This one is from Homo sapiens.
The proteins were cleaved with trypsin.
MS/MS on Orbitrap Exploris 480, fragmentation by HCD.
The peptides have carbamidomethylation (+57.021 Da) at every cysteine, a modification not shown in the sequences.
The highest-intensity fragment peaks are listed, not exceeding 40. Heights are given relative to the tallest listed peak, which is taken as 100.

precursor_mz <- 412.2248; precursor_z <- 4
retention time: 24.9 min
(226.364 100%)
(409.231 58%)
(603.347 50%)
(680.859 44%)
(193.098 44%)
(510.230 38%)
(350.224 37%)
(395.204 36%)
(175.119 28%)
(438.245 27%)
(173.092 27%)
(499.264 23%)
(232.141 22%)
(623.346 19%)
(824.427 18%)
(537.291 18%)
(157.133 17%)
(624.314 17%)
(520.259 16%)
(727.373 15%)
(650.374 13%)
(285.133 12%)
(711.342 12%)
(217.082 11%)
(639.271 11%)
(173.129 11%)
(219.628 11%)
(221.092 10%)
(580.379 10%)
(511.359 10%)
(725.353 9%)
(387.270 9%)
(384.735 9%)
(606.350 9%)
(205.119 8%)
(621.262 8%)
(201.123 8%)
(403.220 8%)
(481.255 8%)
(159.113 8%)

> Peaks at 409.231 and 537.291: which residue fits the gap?
Delta = 128.060; match: glutamine (Q) (residue mass 128.059).

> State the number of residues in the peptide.
14 amino acid residues.

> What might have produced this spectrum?
TALDDRPQVLQPHR
Probability: 99%

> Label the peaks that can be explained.
y3 (409.231) | y11^2 (680.859) | y1 (175.119) | b2 (173.092) | y10^2 (623.346) | y4 (537.291) | y4-NH3 (520.259) | y5 (650.374) | y3^2 (205.119)
Probable second peptide in the scan: KLLVGSEDYGR (3+, m/z 412.89): y2 (232.141) | y3 (395.204) | y4 (510.230) | b5 (511.359) | y5 (639.271)